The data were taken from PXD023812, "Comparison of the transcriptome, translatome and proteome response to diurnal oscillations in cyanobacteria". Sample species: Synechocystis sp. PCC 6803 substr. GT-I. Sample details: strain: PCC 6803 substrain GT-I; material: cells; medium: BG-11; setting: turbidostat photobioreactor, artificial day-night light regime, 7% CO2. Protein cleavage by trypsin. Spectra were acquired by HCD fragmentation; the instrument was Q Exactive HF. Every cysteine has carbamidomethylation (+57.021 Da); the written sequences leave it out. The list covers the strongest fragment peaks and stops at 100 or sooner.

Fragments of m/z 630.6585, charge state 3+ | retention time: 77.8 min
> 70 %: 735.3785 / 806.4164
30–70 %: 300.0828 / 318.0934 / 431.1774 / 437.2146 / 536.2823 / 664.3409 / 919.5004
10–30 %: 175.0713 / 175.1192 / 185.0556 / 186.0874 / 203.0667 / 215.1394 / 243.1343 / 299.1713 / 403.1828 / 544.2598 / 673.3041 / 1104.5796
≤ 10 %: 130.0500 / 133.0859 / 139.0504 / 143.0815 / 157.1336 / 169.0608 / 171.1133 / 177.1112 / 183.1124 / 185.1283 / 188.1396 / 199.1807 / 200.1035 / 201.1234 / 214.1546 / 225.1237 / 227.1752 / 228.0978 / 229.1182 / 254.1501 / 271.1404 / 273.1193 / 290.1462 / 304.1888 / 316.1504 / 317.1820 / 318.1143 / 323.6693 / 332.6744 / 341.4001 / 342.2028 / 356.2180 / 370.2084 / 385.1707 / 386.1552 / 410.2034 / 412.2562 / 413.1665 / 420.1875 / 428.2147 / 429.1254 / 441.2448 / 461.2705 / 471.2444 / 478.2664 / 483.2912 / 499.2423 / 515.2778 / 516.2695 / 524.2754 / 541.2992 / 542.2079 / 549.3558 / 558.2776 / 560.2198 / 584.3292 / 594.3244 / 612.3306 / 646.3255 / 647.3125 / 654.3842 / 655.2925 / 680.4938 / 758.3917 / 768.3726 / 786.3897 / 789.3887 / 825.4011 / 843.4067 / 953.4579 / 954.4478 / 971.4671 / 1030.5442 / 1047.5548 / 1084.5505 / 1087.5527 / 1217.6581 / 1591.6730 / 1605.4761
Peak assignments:
| m/z | ion |
|---|---|
| 175.1192 | y1 |
| 290.1462 | y2 |
| 437.2146 | y3 |
| 536.2823 | y4 |
| 664.3409 | y5 |
| 332.6744 | y5 2+ |
| 735.3785 | y6 |
| 806.4164 | y7 |
| 919.5004 | y8 |
| 1047.5548 | y9 |
| 1104.5796 | y10 |
| 1217.6581 | y11 |
| 203.0667 | b2 |
| 318.0934 | b3 |
| 431.1774 | b4 |
| 544.2598 | b5 |
| 673.3041 | b6 |
| 786.3897 | b7 |
| 843.4067 | b8 |
| 971.4671 | b9 |
| 1084.5505 | b10 |
| 273.1193 | y2-NH3 |
| 420.1875 | y3-NH3 |
| 646.3255 | y5-H2O |
| 647.3125 | y5-NH3 |
| 323.6693 | y5-H2O 2+ |
| 789.3887 | y7-NH3 |
| 515.2778 | y9-H2O 2+ |
| 1087.5527 | y10-NH3 |
| 185.0556 | b2-H2O |
| 300.0828 | b3-H2O |
| 413.1665 | b4-H2O |
| 655.2925 | b6-H2O |
| 768.3726 | b7-H2O |
| 825.4011 | b8-H2O |
| 953.4579 | b9-H2O |
| 954.4478 | b9-NH3 |
| 175.0713 | a2 |
| 403.1828 | a4 |
| 516.2695 | a5 |
| 758.3917 | a7 |
| 143.0815 | int(AA) |
| 157.1336 | int(IA-CO) |
| 171.1133 | int(LG) |
| 185.1283 | int(IA) |
| 186.0874 | int(GQ) |
| 199.1807 | int(LI-CO) |
| 200.1035 | int(AQ) |
| 201.1234 | int(DL-CO) |
| 215.1394 | int(IE-CO) |
| 225.1237 | int(IE-H2O) |
| 227.1752 | int(LI) |
| 229.1182 | int(DL) |
| 243.1343 | int(IE) |
| 271.1404 | int(AAQ) |
| 299.1713 | int(LGQ) |
| 316.1504 | int(SDL) |
| 342.2028 | int(DLI) |
| 356.2180 | int(LIE) |
| 370.2084 | int(GQIA) |
| 412.2562 | int(LGQI) |
| 428.2147 | int(ELGQ) |
| 471.2444 | int(DLIE) |
Assignment: DSDLIELGQIAAQVFDR
Conf.: 99%
PTMs: none
Calculated mass: 1888.9531 Da
Matched intensity: 90%
Backbone bonds with an ion: 15 of 16
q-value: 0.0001
Source protein: Cyanophycin synthetase (cphA, P73833)
Position in protein: 779-795
Protein's organism: Synechocystis sp.
Observed mass: 1888.954 Da
Stretches of unproven order: D1-S2